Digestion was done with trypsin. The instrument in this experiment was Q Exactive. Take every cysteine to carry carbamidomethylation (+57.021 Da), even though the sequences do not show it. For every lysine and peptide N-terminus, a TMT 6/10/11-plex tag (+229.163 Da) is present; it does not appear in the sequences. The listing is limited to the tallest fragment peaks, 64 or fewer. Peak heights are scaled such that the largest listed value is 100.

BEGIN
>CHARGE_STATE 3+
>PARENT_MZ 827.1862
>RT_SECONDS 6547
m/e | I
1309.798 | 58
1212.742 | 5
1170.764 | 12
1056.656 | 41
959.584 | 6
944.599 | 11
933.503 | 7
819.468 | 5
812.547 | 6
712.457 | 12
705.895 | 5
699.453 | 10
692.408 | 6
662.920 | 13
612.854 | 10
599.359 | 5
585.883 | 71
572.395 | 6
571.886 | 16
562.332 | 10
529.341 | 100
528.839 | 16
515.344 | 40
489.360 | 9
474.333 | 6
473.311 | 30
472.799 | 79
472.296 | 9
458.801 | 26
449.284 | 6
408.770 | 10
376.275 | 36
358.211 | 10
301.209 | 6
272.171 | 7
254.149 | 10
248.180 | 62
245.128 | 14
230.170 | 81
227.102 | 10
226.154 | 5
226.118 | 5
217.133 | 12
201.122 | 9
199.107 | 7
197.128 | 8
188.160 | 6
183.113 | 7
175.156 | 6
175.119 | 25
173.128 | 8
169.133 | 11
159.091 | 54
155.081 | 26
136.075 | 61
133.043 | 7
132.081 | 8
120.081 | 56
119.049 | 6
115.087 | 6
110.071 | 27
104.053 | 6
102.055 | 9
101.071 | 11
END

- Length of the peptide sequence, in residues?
  The peptide is 18 residues long.

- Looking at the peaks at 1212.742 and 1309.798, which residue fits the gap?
  The residue mass of proline (P) is 97.053, which matches the gap of 97.056.

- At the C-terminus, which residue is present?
  Arginine, written R.

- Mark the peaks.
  {"y1": 175.119, "y6": 699.453, "y9": 1056.656, "y9++": 528.839, "y11": 1212.742, "y12": 1309.798, "b3++": 408.770, "b4": 944.599, "b4++": 472.799, "b5++": 529.341, "b6": 1170.764, "b6++": 585.883, "b8++": 662.920, "b9++": 712.457, "internal PG": 155.081, "internal VP-CO": 169.133, "internal VP": 197.128, "internal PF-CO": 217.133, "internal PF": 245.128, "internal PGV": 254.149, "internal PFL": 358.211, "internal PFLLQ": 599.359, "immonium Q": 101.071, "immonium F": 120.081, "whole tag": 230.170}

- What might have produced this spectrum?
  TKQQLIPGVPFLLQALVR
Confidence: 99%